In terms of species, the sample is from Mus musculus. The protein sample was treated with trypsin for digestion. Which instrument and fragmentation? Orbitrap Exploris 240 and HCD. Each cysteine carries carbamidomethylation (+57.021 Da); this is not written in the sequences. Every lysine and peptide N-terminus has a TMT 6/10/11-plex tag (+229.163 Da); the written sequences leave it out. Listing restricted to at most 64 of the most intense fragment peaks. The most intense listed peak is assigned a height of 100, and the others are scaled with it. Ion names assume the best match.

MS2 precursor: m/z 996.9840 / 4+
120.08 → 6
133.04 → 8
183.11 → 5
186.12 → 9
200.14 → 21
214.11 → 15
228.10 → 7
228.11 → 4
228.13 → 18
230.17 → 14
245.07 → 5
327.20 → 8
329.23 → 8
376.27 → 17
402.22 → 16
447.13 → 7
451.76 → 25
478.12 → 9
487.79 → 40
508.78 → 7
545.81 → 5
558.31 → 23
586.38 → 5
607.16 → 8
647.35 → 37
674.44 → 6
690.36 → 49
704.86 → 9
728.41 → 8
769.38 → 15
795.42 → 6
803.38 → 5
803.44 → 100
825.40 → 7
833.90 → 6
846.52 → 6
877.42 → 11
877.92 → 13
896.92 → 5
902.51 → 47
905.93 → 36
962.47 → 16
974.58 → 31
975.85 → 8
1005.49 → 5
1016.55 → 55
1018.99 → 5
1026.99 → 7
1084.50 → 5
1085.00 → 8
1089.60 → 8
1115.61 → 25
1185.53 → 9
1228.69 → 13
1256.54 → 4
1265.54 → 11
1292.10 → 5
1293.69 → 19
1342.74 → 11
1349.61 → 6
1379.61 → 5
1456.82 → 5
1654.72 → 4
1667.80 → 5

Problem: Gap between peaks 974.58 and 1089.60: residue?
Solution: Delta = 115.02; match: aspartate (D) (residue mass 115.03).

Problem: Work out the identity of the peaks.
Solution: 376.27 is y1 +K | 674.44 is y4 +AAR | 846.52 is y6 +TA | 974.58 is y8 +GA | 487.79 is y8^2 | 1089.60 is y9 +D | 1293.69 is y11 +GF | 647.35 is y11^2 | 704.86 is y12^2 +D | 769.38 is y13^2 +E | 833.90 is y14^2 +E | 877.42 is y15^2 +S | 905.93 is y16^2 +G | 962.47 is y17^2 +L | 1026.99 is y18^2 +E | 1084.50 is y19^2 +D | 1185.53 is y21^2 +SD | 1265.54 is y22^2 +C | 329.23 is b1 +V | 690.36 is b4 +TEM | 803.44 is b5 +L | 902.51 is b6 +V | 1016.55 is b7 +N | 1115.61 is b8 +V | 1228.69 is b9 +L | 1342.74 is b10 +N | 586.38 is y3-NH3 | 896.92 is y16-H2O^2 | 1256.54 is y22-H2O^2 | 186.12 is internal VN-CO | 200.14 is internal LN-CO | 214.11 is internal VN | 228.13 is internal LN | 245.07 is internal DE | 327.20 is internal LVN | 447.13 is internal SDDE | 478.12 is internal CSDD | 120.08 is imm F | 133.04 is imm C(cam) | 230.17 is cleaved tag | 877.92 is y15^2 M+1 | 1085.00 is y19^2 M+1

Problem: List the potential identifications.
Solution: {"VTEMLVNVLNICSDDELGSEEDGFDGATAAARK": "99%"}

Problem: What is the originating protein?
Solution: Protein phosphatase 3 catalytic subunit alpha (Ppp3ca, P63328), residues 361 to 393.

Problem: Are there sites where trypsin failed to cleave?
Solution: 1, namely after R32.

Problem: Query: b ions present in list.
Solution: b1, b4, b5, b6, b7, b8, b9 and b10.